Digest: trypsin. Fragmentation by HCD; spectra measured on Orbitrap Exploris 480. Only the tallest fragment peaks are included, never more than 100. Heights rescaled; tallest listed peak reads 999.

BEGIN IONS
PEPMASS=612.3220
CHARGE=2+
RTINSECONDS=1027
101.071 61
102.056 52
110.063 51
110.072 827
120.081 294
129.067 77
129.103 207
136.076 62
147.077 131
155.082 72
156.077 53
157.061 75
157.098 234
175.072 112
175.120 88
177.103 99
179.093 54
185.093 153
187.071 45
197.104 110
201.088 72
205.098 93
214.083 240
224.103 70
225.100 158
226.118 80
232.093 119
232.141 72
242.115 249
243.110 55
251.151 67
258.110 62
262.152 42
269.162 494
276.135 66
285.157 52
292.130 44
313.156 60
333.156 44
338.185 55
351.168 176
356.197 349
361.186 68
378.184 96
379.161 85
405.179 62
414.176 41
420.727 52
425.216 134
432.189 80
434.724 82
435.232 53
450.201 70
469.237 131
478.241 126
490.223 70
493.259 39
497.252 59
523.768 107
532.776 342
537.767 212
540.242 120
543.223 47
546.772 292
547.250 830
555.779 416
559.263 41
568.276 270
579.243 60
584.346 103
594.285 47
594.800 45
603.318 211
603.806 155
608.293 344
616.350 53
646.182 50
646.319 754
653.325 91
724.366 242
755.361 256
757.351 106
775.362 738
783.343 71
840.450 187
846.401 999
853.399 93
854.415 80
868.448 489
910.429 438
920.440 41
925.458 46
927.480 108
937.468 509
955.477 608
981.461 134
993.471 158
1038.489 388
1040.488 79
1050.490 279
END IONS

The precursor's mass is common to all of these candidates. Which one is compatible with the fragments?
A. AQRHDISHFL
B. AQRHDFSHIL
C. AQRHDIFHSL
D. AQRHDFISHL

Answer D: AQRHDFISHL.

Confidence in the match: secure
Peaks accounted for:
ion	m/z
imm. Q	101.071
imm. H	110.072
imm. F	120.081
y2-H2O+	251.151
y2+	269.162
y3-H2O+	338.185
b3+	356.197
b6++	378.184
b7++	434.724
b8-H2O++	469.237
b8++	478.241
b4+	493.259
b9-H2O++	537.767
b9++	546.772
y9-NH3++	568.276
precursor-H2O++	603.318
precursor-NH3++	603.806
b5+	608.293
y5+	616.350
b6+	755.361
a7+	840.450
b7+	868.448
a8+	927.480
b8-H2O+	937.468
b8+	955.477